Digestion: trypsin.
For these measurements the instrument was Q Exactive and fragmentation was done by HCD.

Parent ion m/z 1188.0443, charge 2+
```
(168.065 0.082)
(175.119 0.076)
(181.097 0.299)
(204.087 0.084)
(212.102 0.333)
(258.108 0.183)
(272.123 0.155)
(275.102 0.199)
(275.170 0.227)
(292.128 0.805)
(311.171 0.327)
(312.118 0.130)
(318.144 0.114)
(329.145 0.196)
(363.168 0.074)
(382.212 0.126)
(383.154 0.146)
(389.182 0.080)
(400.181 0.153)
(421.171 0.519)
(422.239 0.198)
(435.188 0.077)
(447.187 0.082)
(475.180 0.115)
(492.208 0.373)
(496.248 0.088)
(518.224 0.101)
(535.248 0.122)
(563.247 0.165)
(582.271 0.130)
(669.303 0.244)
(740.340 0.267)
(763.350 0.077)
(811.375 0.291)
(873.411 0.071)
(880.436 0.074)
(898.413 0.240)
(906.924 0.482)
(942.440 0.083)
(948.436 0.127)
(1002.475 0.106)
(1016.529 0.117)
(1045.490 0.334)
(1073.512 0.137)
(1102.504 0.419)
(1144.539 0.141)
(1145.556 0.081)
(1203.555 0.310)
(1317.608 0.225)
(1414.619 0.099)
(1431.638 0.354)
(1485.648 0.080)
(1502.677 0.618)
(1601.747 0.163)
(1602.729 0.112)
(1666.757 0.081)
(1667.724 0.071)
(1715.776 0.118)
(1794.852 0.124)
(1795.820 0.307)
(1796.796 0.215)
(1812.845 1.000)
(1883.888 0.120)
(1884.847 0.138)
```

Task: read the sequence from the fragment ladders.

The precursor ion at m/z 1188.0443 carries charge 2+, so its neutral mass is 2374.074 Da.

y series | from C-terminus | start H2O + H+ (19.018):
y(n) 275.170: +256.152 = maybe K + Q; order not shown
y(n) 422.239: +147.069 = F
y(n) 582.271: +160.032 = C(+57.02)
y(n) 669.303: +87.032 = S
y(n) 740.340: +71.037 = A
y(n) 811.375: +71.035 = A
y(n) 948.436: +137.061 = H
y(n) 1045.490: +97.054 = P
y(n) 1102.504: +57.014 = G
y(n) 1203.555: +101.051 = T
y(n) 1317.608: +114.053 = N
y(n) 1431.638: +114.030 = N
y(n) 1502.677: +71.039 = A
y(n) 1601.747: +99.070 = V
y(n) 1715.776: +114.029 = N
y(n) 1812.845: +97.069 = P
y(n) 1883.888: +71.043 = A
Last y -> MH+ (whole peptide): 491.19 = a gap (residues unknown)

b ions, from the N-terminus, starting at a proton (1.007):
b2 292.128: +291.121 = maybe Q + Y; order not shown
b3 421.171: +129.043 = E
b4 492.208: +71.037 = A
b5 563.247: +71.039 = A
b(n) 873.411: +310.164 = a gap (residues unknown)

Partial sequence: [291.121]EAAPNVANNTGPHAASC(+57.02)F[256.152].

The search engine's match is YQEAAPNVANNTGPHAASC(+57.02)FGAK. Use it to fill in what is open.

YQ accounts for the 291.121 gap (calc. 291.122).
GAK accounts for the 256.152 gap (calc. 256.154).
Calculated mass 2374.076 Da; observed 2374.074 Da.

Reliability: 99%
Ions assigned: 275.170 = y3; 422.239 = y4; 582.271 = y5; 669.303 = y6; 740.340 = y7; 811.375 = y8; 948.436 = y9; 1045.490 = y10; 1102.504 = y11; 1203.555 = y12; 1317.608 = y13; 1431.638 = y14; 1502.677 = y15; 1601.747 = y16; 1715.776 = y17; 1812.845 = y18; 906.924 = y18^2+; 1883.888 = y19; 942.440 = y19^2+; 292.128 = b2; 421.171 = b3; 492.208 = b4; 563.247 = b5; 873.411 = b8; 1414.619 = y14-NH3; 1485.648 = y15-NH3; 1794.852 = y18-H2O; 1795.820 = y18-NH3; 898.413 = y18-NH3^2+; 275.102 = b2-NH3; 475.180 = b4-NH3; 535.248 = a5; 212.102 = int. PN; 258.108 = int. QE; 272.123 = int. EAA; 311.171 = int. PNV; 329.145 = int. QEA; 400.181 = int. QEAA; 496.248 = int. PNVAN